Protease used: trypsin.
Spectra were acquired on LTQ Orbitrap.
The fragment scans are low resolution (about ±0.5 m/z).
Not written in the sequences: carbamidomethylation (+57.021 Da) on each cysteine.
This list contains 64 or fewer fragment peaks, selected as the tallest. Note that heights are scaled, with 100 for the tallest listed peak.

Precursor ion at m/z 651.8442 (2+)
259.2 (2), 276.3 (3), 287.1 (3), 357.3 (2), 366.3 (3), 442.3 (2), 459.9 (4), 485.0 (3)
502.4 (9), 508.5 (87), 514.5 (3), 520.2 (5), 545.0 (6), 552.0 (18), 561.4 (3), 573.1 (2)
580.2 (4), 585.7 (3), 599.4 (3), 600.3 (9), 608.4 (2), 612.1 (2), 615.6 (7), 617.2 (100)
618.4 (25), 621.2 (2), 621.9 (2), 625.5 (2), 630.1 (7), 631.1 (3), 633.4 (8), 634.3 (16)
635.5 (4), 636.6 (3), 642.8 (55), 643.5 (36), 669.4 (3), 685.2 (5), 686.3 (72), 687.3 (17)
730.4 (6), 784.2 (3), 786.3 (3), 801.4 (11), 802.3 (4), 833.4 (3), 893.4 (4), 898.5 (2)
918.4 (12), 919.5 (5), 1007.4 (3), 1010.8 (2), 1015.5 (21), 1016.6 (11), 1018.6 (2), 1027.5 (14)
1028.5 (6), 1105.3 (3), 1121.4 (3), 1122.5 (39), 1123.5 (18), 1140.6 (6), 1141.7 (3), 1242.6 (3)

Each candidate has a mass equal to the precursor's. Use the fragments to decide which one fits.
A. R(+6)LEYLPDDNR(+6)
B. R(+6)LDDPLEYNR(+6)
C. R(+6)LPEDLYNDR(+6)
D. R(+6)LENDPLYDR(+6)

Option: C; peptide: R(+6)LPEDLYNDR(+6). How many b and y ions does each candidate match? 9 for A, 6 for B, 14 for C and 12 for D.

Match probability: 0.99
Ion assignments: [(259.2, "b2-17"), (276.3, "b2"), (502.4, "b4"), (573.1, "y4"), (599.4, "b5-18"), (600.3, "b5-17"), (617.2, "b5"), (642.8, "precursor-18^2"), (669.4, "y5-17"), (686.3, "y5"), (687.3, "y5 13C"), (730.4, "b6"), (801.4, "y6"), (802.3, "y6 13C"), (893.4, "b7"), (1007.4, "b8"), (1027.5, "y8"), (1028.5, "y8 13C"), (1122.5, "b9"), (1123.5, "b9 13C"), (1140.6, "y9"), (1141.7, "y9 13C")]